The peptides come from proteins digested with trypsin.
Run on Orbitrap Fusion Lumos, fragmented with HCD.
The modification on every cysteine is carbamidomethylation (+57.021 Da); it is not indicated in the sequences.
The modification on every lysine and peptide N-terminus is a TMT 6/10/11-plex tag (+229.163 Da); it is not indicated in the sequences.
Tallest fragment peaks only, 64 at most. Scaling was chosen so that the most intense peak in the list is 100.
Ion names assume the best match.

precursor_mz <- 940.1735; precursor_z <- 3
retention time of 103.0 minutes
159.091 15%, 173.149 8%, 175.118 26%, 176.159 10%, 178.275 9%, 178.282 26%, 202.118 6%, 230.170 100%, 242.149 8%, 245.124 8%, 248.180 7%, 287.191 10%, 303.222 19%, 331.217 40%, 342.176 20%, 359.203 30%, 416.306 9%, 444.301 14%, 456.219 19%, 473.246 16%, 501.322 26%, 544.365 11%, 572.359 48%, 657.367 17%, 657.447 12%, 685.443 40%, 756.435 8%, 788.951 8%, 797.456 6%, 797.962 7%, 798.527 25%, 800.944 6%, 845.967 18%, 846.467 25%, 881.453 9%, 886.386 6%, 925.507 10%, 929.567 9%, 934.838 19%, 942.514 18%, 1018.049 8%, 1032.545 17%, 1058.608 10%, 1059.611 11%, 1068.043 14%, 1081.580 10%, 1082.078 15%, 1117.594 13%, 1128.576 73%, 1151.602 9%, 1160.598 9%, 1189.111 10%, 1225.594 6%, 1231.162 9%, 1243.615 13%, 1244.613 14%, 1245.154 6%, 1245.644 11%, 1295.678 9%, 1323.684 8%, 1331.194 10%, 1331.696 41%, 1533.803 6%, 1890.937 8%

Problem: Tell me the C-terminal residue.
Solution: The residue is arginine (R).

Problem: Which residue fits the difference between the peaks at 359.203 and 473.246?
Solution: Gap of 114.043 observed, consistent with residue mass 114.043 for asparagine (N).

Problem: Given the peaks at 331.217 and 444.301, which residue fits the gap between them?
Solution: The gap equals 113.084 and corresponds to leucine or isoleucine (L/I), which has a residue mass of 113.084.

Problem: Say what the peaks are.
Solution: y1 +R at 175.118, y3 +PS at 359.203, y4 +N at 473.246, y6 +AL at 657.367, y7 +V at 756.435, y8 +W at 942.514, y10 +GE at 1128.576, y11 +N[Deamidated] at 1243.615, b1 +T at 331.217, b2 +L at 444.301, b3 +G at 501.322, b4 +A at 572.359, b5 +I at 685.443, b6 +I at 798.527, b7 +M at 929.567, b8 +E at 1058.608, b11^2+ +CKN[Deamidated] at 845.967, b15^2+ at 1081.580, y2-NH3 at 245.124, y3-NH3 at 342.176, y4-NH3 at 456.219, y11-H2O at 1225.594, a1 at 303.222, a2 at 416.306, a4 at 544.365, a5 at 657.447, internal-LGA at 242.149, Imm-W at 159.091, cleaved tag at 230.170, b11^2+ isotope at 846.467, b8 isotope at 1059.611, b15^2+ isotope at 1082.078, y11 isotope at 1244.613

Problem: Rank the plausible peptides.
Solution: TLGAIIMECKN[Deamidated]GEWVALNPSR
P(correct): 99%

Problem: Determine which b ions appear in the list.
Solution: b1, b2, b3, b4, b5, b6, b7, b8, b11 and b15.

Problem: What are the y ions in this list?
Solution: y1, y3, y4, y6, y7, y8, y10 and y11.

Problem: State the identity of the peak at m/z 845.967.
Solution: Ion: b11^2+. m/z: 845.967. Corresponds to the first 11 residues (TLGAIIMECKN), charge 2+.